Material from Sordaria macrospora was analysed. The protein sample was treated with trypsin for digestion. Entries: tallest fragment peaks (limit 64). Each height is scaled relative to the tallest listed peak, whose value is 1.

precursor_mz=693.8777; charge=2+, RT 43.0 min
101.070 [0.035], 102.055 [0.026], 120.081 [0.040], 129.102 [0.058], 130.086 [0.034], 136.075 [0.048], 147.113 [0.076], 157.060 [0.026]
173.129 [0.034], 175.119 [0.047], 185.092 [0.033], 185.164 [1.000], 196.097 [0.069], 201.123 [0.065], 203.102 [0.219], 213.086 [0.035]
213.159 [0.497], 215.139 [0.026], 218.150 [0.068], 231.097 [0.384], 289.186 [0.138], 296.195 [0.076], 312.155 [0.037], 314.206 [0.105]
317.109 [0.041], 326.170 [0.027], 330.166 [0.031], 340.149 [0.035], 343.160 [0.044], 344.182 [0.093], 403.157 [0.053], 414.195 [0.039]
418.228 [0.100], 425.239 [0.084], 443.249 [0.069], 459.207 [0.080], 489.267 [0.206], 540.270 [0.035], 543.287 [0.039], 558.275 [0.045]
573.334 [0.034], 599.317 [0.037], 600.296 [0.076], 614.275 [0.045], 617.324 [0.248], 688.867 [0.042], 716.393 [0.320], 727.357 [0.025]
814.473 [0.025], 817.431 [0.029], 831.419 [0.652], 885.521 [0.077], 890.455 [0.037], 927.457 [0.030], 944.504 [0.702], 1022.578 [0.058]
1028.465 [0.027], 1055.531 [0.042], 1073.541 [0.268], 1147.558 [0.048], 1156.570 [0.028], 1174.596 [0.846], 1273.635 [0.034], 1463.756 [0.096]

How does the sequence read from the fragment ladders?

Neutral precursor mass: 1385.741 Da, from m/z 693.8777 at charge 2+.

For the y series, read from the C-terminus and start from water plus a proton (19.018):
y1 147.113: +128.095 = K
y2 218.150: +71.037 = A
y3 289.186: +71.036 = A
y4 418.228: +129.042 = E
y5 489.267: +71.039 = A
y6 617.324: +128.057 = Q
y7 716.393: +99.069 = V
y8 831.419: +115.026 = D
y9 944.504: +113.085 = L/I
y10 1073.541: +129.037 = E
y11 1174.596: +101.055 = T
Remaining mass between the last y ion and MH+: 212.15 = a gap that may be L/I + V (this step gives no order)

b series, N-terminal end first, starting from the mass of a proton (1.007):
b2 213.159: +212.152 = a gap that may be L/I + V (this step gives no order)
b3 314.206: +101.047 = T
b4 443.249: +129.043 = E

These singly charged ions give only part of the sequence: <gap 212.152>TELDVQAEAAK. Leu and Ile weigh the same, so both are written L.

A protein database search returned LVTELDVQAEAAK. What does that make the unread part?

LV weighs 212.152, for the gap of 212.152.
The whole peptide comes to 1385.740 Da, against 1385.741 measured.

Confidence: almost certain
What each peak is:
mz,ion
147.113,y1
218.150,y2
289.186,y3
418.228,y4
489.267,y5
617.324,y6
716.393,y7
831.419,y8
944.504,y9
1073.541,y10
1174.596,y11
213.159,b2
314.206,b3
443.249,b4
129.102,y1-H2O
130.086,y1-NH3
201.123,y2-NH3
599.317,y6-H2O
600.296,y6-NH3
1055.531,y10-H2O
296.195,b3-H2O
425.239,b4-H2O
185.164,a2
203.102,int. TE-CO
213.086,int. TE-H2O
231.097,int. TE
312.155,int. VTE-H2O
326.170,int. TEL-H2O
330.166,int. VTE
343.160,int. DVQ
344.182,int. TEL
414.195,int. DVQA
459.207,int. TELD
101.070,Q immonium
102.055,E immonium
Looks chimeric with: SNDEGISPEQHAQLGEVLR (3+), giving y1 175.119, b3 317.109, y5 573.334, y7 814.473, y9 1022.578, y13 1463.756